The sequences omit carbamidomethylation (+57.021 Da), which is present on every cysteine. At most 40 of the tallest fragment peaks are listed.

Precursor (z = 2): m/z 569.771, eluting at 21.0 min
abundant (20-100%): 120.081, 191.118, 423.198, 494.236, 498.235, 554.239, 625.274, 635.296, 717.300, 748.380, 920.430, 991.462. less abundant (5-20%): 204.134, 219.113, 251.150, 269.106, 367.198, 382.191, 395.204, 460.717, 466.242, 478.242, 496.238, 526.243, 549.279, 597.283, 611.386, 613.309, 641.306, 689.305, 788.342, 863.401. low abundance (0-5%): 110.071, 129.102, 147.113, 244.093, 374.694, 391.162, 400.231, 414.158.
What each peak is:
147.113  y(1) +K
204.134  y(2) +G
367.198  y(3) +Y
498.235  y(4) +M
635.296  y(5) +H
748.380  y(6) +L
374.694  y(6)^2+
863.401  y(7) +D
920.430  y(8) +G
460.717  y(8)^2+
991.462  y(9) +A
496.238  y(9)^2+
219.113  b(2) +FA
391.162  b(4) +GD
641.306  b(6) +LH
129.102  y(1)-18
423.198  y(7)-18^2+
191.118  a(2)
613.309  a(6)
244.093  AGD internal
251.150  LH internal
269.106  HM internal
382.191  LHM internal
110.071  imm(H)
120.081  imm(F)
Best candidate: FAGDLHMYGK
ID confidence: near certain
Alternatives: none in contention
Elemental formula: C52H75N13O14S; Calculated mass: 1137.5277 Da; Share of listed intensity explained: 69%; Backbone bonds with an ion: 9 of 9; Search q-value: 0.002; Protein match: methylmalonate-semialdehyde dehydrogenase (CoA acylating) (PPAR00522_LOCUS416, A0A7S0UIT6); Residues: 504-513; Measured neutral mass: 1137.527 Da; Residues the ladder does not order: none

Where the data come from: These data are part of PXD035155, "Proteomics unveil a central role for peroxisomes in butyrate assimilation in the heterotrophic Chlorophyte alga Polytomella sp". Source organism: Polytomella sp. SAG 198.80. The study asks which metabolic pathways let the non-photosynthetic green alga Polytomella sp. assimilate butyrate, a volatile fatty acid found in dark fermentation effluents. Cells were grown on acetate or butyrate at 1 gC/L, sampled in exponential phase and compared by label-free quantitative proteomics, with three biological replicates per carbon source. The sample: strain: SAG 198.80; material: cells; medium: HBP medium with butyrate (1 gC/L); time: exponential growth phase. The protein sample was treated with trypsin for digestion. These spectra were measured on Q Exactive HF.